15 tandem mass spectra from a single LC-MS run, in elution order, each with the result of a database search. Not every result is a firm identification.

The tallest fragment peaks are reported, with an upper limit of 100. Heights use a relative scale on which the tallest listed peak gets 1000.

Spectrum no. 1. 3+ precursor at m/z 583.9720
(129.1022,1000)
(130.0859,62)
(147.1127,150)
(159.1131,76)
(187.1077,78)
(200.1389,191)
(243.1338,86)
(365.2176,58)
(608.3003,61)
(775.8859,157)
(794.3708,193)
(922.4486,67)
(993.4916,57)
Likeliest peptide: AKSVLEEAKADGADFAK
P(correct): 90%
Mods: none; Elemental formula: C76H124N20O27
Ion assignments: 129.1022 (y1-H2O); 794.3708 (y8); 200.1389 (b2); 775.8859 (y15^2); 147.1127 (y1); 243.1338 (LE internal); 187.1077 (SV internal); 159.1131 (SV-CO internal); 922.4486 (y9); 130.0859 (y1-NH3); 608.3003 (y6); 365.2176 (y3); 993.4916 (y10)

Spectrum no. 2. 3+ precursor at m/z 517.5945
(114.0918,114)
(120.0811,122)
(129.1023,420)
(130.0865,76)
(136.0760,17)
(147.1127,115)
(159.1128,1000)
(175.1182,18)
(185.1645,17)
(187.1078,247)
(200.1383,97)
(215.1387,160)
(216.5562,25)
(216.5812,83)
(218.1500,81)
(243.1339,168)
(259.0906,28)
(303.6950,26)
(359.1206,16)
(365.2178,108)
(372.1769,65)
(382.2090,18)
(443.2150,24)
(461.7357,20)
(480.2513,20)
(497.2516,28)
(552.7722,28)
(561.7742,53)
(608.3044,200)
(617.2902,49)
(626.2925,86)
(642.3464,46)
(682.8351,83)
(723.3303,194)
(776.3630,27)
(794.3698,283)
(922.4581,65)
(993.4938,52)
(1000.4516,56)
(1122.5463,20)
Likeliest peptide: SVLEEAKADGADFAK
P(correct): 99%
Mods: none; Elemental formula: C67H107N17O25
Ion assignments: 159.1128 (a2); 129.1023 (y1-H2O); 794.3698 (y8); 187.1078 (b2); 608.3044 (y6); 723.3303 (y7); 243.1339 (LE internal); 215.1387 (LE-CO internal); 120.0811 (immonium F); 147.1127 (y1); 365.2178 (y3); 200.1383 (y2-H2O); 626.2925 (y12^2); 682.8351 (y13^2); 218.1500 (y2); 130.0865 (y1-NH3); 372.1769 (LEE internal); 922.4581 (y9); 561.7742 (y11^2); 993.4938 (y10); 617.2902 (y12-H2O^2); 552.7722 (y11-H2O^2); 259.0906 (EE internal); 497.2516 (y10^2); 776.3630 (y8-H2O); 443.2150 (LEEA internal); 1122.5463 (y11); 461.7357 (y9^2); 480.2513 (y4); 359.1206 (DGAD internal)

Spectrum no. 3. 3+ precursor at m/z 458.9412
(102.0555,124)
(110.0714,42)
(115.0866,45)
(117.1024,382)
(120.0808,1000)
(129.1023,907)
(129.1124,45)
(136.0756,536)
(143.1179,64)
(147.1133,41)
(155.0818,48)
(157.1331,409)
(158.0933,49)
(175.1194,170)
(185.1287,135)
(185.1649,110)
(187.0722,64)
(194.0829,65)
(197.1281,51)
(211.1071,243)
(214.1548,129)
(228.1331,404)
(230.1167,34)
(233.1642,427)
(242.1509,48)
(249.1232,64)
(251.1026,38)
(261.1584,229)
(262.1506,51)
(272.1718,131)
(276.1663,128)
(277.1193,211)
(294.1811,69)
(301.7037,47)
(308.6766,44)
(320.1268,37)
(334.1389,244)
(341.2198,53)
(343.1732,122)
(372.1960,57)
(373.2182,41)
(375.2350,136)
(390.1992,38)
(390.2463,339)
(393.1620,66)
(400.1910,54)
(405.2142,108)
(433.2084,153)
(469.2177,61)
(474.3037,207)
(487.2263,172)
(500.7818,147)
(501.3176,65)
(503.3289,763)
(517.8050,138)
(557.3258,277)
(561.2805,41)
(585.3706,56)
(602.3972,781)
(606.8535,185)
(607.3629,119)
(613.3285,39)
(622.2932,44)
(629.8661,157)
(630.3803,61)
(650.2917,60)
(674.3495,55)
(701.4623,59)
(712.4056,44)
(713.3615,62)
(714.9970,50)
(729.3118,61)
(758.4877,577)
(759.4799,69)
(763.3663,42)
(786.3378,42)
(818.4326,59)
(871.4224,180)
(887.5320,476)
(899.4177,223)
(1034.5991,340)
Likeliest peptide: VQIFEGVVISRK
P(correct): 99%
Mods: none; Elemental formula: C63H107N17O17
Ion assignments: 120.0808 (immonium F); 129.1023 (y1-H2O); 602.3972 (y5); 503.3289 (y4); 758.4877 (y7); 887.5320 (y8); 233.1642 (IF-CO internal); 228.1331 (b2); 1034.5991 (y9); 390.2463 (y3); 334.1389 (FEG internal); 211.1071 (b2-NH3); 261.1584 (IF internal); 277.1193 (FE internal); 629.8661 (y11-NH3^2); 433.2084 (FEGV internal); 517.8050 (y9^2); 214.1548 (QI-CO internal); 102.0555 (immonium E); 249.1232 (FE-CO internal); 187.0722 (EG internal); 701.4623 (y6); 585.3706 (y5-NH3); 674.3495 (b6); 341.2198 (b3); 242.1509 (QI internal); 301.7037 (y5^2); 129.1124 (immonium R); 373.2182 (y3-NH3); 147.1133 (y1); 390.1992 (IFE internal)

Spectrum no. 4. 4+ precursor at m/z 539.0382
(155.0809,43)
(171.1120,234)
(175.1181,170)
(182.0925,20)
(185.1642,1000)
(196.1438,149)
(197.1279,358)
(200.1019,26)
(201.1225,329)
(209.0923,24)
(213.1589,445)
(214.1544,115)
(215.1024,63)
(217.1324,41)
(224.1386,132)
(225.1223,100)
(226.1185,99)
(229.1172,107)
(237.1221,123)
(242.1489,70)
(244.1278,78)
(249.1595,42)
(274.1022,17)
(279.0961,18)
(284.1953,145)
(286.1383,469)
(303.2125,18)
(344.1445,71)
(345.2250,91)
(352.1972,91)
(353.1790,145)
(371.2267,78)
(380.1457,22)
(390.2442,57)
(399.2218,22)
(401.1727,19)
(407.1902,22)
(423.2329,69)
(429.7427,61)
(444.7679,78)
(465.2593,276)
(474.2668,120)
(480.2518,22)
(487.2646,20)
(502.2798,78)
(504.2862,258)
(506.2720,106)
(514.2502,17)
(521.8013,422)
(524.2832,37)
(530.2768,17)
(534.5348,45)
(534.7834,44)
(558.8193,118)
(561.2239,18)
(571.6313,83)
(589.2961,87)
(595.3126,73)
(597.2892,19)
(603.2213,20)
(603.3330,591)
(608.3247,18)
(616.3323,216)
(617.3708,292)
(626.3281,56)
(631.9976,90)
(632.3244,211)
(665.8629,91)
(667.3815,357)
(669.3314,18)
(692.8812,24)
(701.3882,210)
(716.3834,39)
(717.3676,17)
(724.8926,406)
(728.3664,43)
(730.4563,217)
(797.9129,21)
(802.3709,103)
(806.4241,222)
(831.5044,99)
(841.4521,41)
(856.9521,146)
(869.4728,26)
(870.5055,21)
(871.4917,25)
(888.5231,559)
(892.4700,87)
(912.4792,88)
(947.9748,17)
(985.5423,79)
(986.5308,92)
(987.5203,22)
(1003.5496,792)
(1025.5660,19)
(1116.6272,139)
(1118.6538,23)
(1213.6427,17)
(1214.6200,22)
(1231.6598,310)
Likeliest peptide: VDFSNTIIIM[Oxidation]TSNLGATALR
P(correct): 45%
Ion assignments: 1003.5496 (b9); 175.1181 (y1); 986.5308 (b9-NH3); 985.5423 (b9-H2O); 502.2798 (y10^2); 215.1024 (b2); 534.5348 (precursor-H2O^4); 534.7834 (precursor-NH3^4)

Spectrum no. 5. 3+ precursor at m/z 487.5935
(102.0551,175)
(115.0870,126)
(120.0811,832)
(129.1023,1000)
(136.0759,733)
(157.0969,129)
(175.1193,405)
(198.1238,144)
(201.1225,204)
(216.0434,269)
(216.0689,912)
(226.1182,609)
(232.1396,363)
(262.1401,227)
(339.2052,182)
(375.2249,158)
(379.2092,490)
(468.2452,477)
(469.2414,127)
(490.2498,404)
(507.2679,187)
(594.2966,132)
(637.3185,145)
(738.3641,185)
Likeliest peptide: GVPQIEVTFDIDK
P(correct): 99%
Mods: none; Elemental formula: C66H105N15O22
Ion assignments: 129.1023 (a2); 120.0811 (immonium F); 468.2452 (PQIE internal); 490.2498 (y4); 262.1401 (y2); 738.3641 (y6); 339.2052 (PQI internal); 102.0551 (immonium E); 375.2249 (y3); 637.3185 (y5); 157.0969 (b2)

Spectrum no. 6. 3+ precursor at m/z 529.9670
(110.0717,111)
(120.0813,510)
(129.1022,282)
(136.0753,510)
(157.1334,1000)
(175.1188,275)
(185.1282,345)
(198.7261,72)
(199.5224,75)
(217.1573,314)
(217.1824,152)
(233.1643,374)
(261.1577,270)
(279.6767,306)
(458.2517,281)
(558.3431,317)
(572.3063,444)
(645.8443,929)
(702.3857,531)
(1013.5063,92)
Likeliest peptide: AIIFIDEIDAVGRR
P(correct): 90%
Mods: none; Elemental formula: C71H118N20O21
Ion assignments: 157.1334 (a2); 645.8443 (y11^2); 702.3857 (y12^2); 120.0813 (immonium F); 572.3063 (y10^2); 233.1643 (IF-CO internal); 185.1282 (b2); 558.3431 (y5); 279.6767 (y5^2); 458.2517 (y8^2); 175.1188 (y1); 261.1577 (IF internal); 1013.5063 (y9-NH3)

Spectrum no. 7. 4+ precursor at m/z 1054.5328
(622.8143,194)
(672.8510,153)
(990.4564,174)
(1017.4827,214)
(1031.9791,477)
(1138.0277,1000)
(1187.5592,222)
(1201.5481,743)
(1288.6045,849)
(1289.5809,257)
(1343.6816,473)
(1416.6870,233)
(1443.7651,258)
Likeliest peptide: RALAQAGFDSVQVVEAQAVPDPDFSTVKSPNPENQEAFR
P(correct): 60%
Ion assignments: 1138.0277 (y20^2); 1288.6045 (y11); 1201.5481 (y10); 1031.9791 (y18^2); 1343.6816 (b13); 1416.6870 (y12); 1187.5592 (y21^2); 1017.4827 (b10); 622.8143 (b12^2); 990.4564 (y8)

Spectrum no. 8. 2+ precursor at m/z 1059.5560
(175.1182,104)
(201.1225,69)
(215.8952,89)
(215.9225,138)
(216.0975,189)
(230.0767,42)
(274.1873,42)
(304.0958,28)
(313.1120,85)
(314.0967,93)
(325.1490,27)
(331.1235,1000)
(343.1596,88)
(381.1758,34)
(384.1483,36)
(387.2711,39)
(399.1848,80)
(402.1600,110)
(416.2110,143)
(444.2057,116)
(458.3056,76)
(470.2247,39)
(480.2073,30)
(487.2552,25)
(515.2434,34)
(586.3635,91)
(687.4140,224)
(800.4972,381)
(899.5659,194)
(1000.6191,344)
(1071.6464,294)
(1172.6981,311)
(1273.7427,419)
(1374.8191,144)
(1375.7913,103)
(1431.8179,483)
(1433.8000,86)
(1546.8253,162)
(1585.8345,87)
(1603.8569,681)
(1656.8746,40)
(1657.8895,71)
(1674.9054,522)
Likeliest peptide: TNDIAGDGTTTATVLTQAIVR
P(correct): 99%
Mods: none; Elemental formula: C88H152N26O34
Ion assignments: 331.1235 (b3); 1603.8569 (y16); 1674.9054 (y17); 1431.8179 (y14); 1273.7427 (y12); 800.4972 (y7); 1000.6191 (y9); 1172.6981 (y11); 1071.6464 (y10); 687.4140 (y6); 899.5659 (y8); 216.0975 (b2); 1546.8253 (y15); 416.2110 (a4); 444.2057 (b4); 175.1182 (y1); 314.0967 (b3-NH3); 586.3635 (y5); 343.1596 (NDI internal); 1585.8345 (y16-H2O); 313.1120 (b3-H2O); 458.3056 (y4); 1657.8895 (y17-NH3); 201.1225 (TV internal); 274.1873 (y2); 230.0767 (ND internal); 1656.8746 (y17-H2O); 387.2711 (y3); 515.2434 (b5)

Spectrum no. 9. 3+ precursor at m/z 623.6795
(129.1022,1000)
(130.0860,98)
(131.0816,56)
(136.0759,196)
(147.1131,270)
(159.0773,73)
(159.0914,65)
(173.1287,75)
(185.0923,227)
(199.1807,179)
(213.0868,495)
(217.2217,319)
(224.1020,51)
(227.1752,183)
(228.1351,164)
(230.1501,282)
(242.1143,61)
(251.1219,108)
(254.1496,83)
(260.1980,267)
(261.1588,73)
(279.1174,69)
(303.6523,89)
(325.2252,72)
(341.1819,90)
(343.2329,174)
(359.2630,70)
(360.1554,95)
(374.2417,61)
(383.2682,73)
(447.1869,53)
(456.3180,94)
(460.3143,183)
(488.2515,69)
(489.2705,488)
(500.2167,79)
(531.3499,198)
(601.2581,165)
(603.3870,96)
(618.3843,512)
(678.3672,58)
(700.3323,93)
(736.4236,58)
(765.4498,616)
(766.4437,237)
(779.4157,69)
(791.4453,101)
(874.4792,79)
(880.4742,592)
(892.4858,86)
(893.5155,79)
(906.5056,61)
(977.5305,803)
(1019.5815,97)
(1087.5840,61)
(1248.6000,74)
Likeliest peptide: TKLIFMGTPDFSATVLK
P(correct): 99%
Mods: none; Elemental formula: C87H141N19O24S
Ion assignments: 129.1022 (y1-H2O); 977.5305 (y9); 765.4498 (y7); 880.4742 (y8); 618.3843 (y6); 213.0868 (PD internal); 489.2705 (y9^2); 230.1501 (b2); 147.1131 (y1); 260.1980 (y2); 185.0923 (PD-CO internal); 531.3499 (y5); 227.1752 (LI internal); 460.3143 (y4); 199.1807 (LI-CO internal); 343.2329 (b3); 251.1219 (FM-CO internal); 791.4453 (b7); 130.0860 (y1-NH3); 603.3870 (b5); 360.1554 (PDF internal); 456.3180 (b4); 892.4858 (b8); 874.4792 (b8-H2O); 159.0773 (GT internal); 261.1588 (IF internal); 325.2252 (b3-H2O); 359.2630 (y3); 279.1174 (FM internal); 374.2417 (LIF internal); 131.0816 (GT-CO internal); 447.1869 (PDFS internal)

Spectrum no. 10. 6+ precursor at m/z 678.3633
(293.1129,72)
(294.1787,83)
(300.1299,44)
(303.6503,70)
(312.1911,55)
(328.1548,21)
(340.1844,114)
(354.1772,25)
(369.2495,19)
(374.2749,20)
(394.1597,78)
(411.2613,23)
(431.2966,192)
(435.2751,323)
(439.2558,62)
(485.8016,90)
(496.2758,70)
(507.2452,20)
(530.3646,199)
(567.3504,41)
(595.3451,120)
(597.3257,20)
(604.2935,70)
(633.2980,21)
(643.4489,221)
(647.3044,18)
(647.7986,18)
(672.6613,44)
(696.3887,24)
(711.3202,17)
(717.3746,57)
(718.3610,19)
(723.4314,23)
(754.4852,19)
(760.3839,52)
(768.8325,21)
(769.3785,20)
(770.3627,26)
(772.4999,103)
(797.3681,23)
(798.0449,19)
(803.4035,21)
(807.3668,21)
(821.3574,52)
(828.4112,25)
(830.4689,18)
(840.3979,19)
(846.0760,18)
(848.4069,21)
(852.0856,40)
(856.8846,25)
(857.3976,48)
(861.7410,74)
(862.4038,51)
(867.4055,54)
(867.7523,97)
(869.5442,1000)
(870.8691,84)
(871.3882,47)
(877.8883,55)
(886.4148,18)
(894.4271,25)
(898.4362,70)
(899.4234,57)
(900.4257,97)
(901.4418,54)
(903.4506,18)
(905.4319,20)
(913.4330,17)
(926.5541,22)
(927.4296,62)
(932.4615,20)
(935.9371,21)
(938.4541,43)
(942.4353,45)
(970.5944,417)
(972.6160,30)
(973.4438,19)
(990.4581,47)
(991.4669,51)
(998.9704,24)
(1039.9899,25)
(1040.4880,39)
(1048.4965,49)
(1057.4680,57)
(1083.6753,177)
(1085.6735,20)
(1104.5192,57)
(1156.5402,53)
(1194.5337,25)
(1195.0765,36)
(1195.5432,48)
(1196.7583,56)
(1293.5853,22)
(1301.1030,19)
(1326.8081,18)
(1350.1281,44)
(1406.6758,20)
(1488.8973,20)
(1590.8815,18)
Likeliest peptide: AVVGGNAFSHESGIHQDGFLKNPLTYEIITPELVGVKK
P(correct): 90%
Mods: none; Elemental formula: C185H290N48O55
Ion assignments: 869.5442 (y8); 970.5944 (y9); 435.2751 (y8^2); 643.4489 (y6); 530.3646 (y5); 431.2966 (y4); 1083.6753 (y10); 595.3451 (PELVGV internal); 340.1844 (PEL internal); 485.8016 (y9^2); 294.1787 (PLT-H2O internal); 394.1597 (TYE internal); 293.1129 (YE internal); 604.2935 (PLTYE internal); 496.2758 (PELVG internal); 439.2558 (PELV internal); 1196.7583 (y11); 312.1911 (PLT internal); 1156.5402 (b12); 1195.5432 (b13-H2O); 300.1299 (GGNA internal); 803.4035 (b9); 374.2749 (y3); 507.2452 (LTYE internal); 754.4852 (y7-H2O); 369.2495 (LVGV internal)

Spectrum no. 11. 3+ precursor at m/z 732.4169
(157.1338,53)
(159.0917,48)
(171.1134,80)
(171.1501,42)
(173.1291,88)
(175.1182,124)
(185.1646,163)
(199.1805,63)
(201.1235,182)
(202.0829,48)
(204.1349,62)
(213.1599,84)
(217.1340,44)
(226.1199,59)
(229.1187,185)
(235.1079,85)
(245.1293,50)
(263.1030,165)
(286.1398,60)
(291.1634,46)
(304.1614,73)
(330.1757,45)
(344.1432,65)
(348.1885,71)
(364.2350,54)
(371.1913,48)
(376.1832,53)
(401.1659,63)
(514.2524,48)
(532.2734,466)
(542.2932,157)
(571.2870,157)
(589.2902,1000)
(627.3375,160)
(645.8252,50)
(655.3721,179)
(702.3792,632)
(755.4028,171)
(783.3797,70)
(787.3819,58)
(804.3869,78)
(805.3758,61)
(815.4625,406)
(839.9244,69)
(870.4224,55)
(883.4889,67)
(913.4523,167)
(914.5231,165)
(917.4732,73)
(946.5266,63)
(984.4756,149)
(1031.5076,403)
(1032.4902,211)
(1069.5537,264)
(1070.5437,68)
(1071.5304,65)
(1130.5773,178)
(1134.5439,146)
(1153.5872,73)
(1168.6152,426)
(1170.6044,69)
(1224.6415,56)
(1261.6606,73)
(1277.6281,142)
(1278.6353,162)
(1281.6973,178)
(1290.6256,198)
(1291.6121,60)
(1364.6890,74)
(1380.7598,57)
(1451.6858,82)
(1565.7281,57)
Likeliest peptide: GIDLDIKQGEVLVIIGPSGSGK
P(correct): 99%
Mods: none; Elemental formula: C97H167N25O32
Ion assignments: 589.2902 (y7); 702.3792 (y8); 532.2734 (y6); 1168.6152 (b11); 815.4625 (y9); 1069.5537 (b10); 229.1187 (ID internal); 201.1235 (ID-CO internal); 1281.6973 (b12); 914.5231 (y10); 185.1646 (VL-CO internal); 627.3375 (b6); 571.2870 (y7-H2O); 213.1599 (VL internal); 171.1134 (b2); 348.1885 (y4); 883.4889 (b8); 344.1432 (DLD internal); 204.1349 (y2); 286.1398 (b3); 1380.7598 (b13); 202.0829 (GSG internal); 514.2524 (b5); 291.1634 (y3); 330.1757 (y4-H2O)

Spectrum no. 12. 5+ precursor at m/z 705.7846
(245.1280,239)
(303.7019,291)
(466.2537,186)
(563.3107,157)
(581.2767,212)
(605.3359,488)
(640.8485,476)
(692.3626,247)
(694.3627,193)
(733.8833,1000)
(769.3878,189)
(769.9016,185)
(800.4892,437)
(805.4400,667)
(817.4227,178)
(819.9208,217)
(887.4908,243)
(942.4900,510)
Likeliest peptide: AKKDLSGVTSTQISLPFITAGEAGPLHLETSLSR
P(correct): 90%
Mods: none; Elemental formula: C155H258N42O51
Ion assignments: 733.8833 (y14^2); 805.4400 (y7); 942.4900 (y8); 605.3359 (y11^2); 640.8485 (y12^2); 692.3626 (y6); 887.4908 (b17^2); 245.1280 (y2-NH3); 819.9208 (y16^2); 769.3878 (y15^2); 563.3107 (y5)

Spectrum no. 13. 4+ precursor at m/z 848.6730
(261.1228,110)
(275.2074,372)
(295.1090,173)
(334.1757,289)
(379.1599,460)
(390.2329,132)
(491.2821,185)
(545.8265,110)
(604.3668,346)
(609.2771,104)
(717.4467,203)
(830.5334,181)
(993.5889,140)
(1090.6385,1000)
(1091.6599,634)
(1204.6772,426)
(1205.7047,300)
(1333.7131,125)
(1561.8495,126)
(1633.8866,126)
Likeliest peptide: GYLSQYMVTDNEKMVADLENPYLLITDKK
P(correct): 90%
Mods: none; Elemental formula: C151H239N35O49S2
Ion assignments: 1090.6385 (y9); 379.1599 (SQY internal); 1204.6772 (y10); 275.2074 (y2); 604.3668 (y5); 334.1757 (b3); 717.4467 (y6); 491.2821 (y4); 830.5334 (y7); 295.1090 (YM internal); 993.5889 (y8); 390.2329 (y3); 1561.8495 (y13); 1333.7131 (y11); 261.1228 (PY internal); 545.8265 (y9^2)

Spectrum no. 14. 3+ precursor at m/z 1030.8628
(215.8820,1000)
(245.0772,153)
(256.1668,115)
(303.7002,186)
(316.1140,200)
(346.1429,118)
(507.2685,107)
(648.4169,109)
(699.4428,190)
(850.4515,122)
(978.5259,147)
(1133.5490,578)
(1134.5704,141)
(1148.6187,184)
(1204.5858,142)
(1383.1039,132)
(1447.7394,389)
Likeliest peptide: MVDEATEALGSVDILVNNAGITNDKLM[Oxidation]LK
P(correct): 60%
Ion assignments: 1447.7394 (y13); 316.1140 (DEA internal); 699.4428 (y6-CH4SO); 1148.6187 (y10); 978.5259 (y8); 346.1429 (b3); 648.4169 (y5)

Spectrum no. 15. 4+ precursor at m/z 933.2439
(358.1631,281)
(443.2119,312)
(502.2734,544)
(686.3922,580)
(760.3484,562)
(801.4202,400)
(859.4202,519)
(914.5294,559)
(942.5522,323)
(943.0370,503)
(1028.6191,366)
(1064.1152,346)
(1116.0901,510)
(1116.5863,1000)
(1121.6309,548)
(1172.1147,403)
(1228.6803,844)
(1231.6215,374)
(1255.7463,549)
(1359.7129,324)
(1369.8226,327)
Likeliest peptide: AM[Oxidation]LEDIAVLTGGTVITEDLGLELKDTTIDALGQAAR
P(correct): 90%
Mods: oxidation on M2; Elemental formula: C160H273N41O58S
Ion assignments: 1116.5863 (y11); 686.3922 (y7); 760.3484 (b7); 502.2734 (y5); 859.4202 (b8); 943.0370 (y18^2); 1172.1147 (y22^2); 801.4202 (y8); 1231.6215 (y12); 1359.7129 (y13)

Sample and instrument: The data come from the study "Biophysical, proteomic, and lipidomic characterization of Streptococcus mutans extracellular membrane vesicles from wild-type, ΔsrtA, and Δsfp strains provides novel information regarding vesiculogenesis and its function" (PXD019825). Species of origin: Streptococcus mutans serotype C. Recorded for this sample: material: cytoplasmic membrane; medium: Terleckyj defined medium; genotype: sfp deletion. enzyme=trypsin. Data were collected on Q Exactive HF.